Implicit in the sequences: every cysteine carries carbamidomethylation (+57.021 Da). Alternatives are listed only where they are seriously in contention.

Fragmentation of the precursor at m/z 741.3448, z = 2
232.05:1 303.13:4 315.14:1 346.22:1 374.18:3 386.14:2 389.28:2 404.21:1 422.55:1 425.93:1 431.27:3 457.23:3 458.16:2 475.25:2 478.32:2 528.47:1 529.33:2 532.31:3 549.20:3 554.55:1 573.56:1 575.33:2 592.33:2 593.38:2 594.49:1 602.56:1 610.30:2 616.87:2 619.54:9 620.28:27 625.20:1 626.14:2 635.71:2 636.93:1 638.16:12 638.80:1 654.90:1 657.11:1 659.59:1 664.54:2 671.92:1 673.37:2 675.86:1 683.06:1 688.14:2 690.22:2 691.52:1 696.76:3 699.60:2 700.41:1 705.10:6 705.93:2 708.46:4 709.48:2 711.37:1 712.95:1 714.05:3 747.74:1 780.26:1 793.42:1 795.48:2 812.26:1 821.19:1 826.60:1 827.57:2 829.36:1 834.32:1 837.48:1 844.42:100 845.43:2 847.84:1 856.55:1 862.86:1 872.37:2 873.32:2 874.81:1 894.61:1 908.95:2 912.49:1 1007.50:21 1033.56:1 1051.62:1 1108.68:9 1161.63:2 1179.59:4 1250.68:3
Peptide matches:
* ACAATYPQSTGAQR, probability 99%
Modifications: only the fixed ones
Intensity explained: 60%
Bond coverage: 7 of 13
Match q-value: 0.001
Precursor neutral mass: 1480.675 Da
Marked peaks: y(4) 431.27; b(5)-H2O 457.23; y(5) 532.31; y(12)-H2O^2 616.87; y(6) 619.54; b(6)-H2O 620.28; b(6) 638.16; y(8) 844.42; y(9) 1007.50; y(10) 1108.68; y(12) 1250.68

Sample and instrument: Conditions of this sample: organism: Myxococcus xanthus; strain: DK1622; material: cell envelope. Digestion: trypsin. Instrument: LTQ Orbitrap Elite, CID. Fragments were measured at unit resolution, so match them within 0.5 m/z.